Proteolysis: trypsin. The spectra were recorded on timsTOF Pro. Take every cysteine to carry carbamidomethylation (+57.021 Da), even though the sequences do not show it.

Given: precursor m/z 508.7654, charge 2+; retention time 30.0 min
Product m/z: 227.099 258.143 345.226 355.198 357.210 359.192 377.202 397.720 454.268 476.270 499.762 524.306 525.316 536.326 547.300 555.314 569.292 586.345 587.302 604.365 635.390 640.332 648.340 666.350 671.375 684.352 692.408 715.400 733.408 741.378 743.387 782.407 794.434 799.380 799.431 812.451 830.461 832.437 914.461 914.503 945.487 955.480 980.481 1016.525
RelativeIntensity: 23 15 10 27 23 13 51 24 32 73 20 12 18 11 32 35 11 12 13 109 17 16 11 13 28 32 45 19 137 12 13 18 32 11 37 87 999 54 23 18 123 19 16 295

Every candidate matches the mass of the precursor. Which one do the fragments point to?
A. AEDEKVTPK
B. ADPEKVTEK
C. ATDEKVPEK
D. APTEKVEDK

Option B: ADPEKVTEK.

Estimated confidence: secure, 99%
Peak annotations:
m/z 830.461: y7
m/z 1016.525: precursor
m/z 733.408: y6
m/z 945.487: y8
m/z 604.365: y5
m/z 812.451: y7-H2O
m/z 476.270: y4
m/z 377.202: y3
m/z 555.314: PEKVT internal
m/z 454.268: PEKV internal
m/z 684.352: PEKVTE internal
m/z 355.198: PEK internal
m/z 357.210: EKV internal
m/z 499.762: precursor-H2O++
m/z 715.400: y6-H2O
m/z 640.332: b6
m/z 258.143: y2-H2O
m/z 359.192: y3-H2O
m/z 741.378: b7